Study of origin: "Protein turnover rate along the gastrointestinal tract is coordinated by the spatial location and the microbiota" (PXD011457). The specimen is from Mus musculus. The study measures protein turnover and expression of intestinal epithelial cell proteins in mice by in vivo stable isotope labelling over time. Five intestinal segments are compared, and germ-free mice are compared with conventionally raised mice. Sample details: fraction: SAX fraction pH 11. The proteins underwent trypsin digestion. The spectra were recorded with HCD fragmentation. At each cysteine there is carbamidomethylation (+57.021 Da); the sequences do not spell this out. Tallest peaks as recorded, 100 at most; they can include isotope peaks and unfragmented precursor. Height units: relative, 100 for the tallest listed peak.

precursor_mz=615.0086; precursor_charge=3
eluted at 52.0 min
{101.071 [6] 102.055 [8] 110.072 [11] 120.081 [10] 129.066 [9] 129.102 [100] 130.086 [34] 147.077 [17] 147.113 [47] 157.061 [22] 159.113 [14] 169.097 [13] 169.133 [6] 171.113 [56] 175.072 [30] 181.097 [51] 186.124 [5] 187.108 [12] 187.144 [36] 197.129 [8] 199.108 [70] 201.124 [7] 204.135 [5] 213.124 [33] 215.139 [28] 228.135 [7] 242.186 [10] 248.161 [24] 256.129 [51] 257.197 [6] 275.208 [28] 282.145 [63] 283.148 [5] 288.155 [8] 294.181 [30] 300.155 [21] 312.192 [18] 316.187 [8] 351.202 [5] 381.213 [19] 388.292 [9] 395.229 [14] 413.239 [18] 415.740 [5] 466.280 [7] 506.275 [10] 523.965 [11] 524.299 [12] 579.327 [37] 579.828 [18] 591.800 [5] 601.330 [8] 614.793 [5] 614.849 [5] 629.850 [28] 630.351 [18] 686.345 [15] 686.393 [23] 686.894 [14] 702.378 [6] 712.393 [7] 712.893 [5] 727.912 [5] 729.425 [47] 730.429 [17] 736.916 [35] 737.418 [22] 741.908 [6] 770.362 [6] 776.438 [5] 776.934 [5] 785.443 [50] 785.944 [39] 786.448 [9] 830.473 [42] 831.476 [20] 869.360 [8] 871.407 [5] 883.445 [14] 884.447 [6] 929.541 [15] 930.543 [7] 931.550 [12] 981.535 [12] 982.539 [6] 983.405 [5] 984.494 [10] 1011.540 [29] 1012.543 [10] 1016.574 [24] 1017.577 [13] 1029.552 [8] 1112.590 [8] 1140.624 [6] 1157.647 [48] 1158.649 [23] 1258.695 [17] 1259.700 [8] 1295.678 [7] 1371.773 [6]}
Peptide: SSVPTITPECRQVLKK (very strong)
Modified residues: only the fixed ones
Calculated mass: 1842.0033 Da
Error: +0.4 ppm
Matched intensity: 49%
Bond coverage: 10 of 15
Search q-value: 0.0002
Order not fixed by the main ion series: P8-E9, C10-V13
Annotated peaks: 101.071: imm Q, 102.055: imm E, 129.102: y1-H2O, 130.086: y1-NH3, 147.077: a2, 147.113: y1, 157.061: b2-H2O, 175.072: b2, 256.129: b3-H2O, 257.197: y2-H2O, 275.208: y2, 294.181: internal PTI-H2O, 312.192: internal PTI, 316.187: internal TIT, 388.292: y3, 413.239: internal PTIT, 466.280: y7 2+, 523.965: y13 3+, 524.299: y13 3+ isotope, 579.327: y9 2+, 579.828: y9 2+ isotope, 629.850: y10 2+, 630.351: y10 2+ isotope, 686.393: y11 2+, 686.894: y11 2+ isotope, 727.912: y12-H2O 2+, 736.916: y12 2+, 737.418: y12 2+ isotope, 770.362: internal PECRQV, 776.438: y13-H2O 2+, 776.934: y13-H2O 2+ isotope, 785.443: y13 2+, 785.944: y13 2+ isotope, 786.448: y13 2+ 2nd isotope, 931.550: y7, 1140.624: y9-NH3, 1157.647: y9, 1158.649: y9 isotope, 1258.695: y10, 1259.700: y10 isotope, 1371.773: y11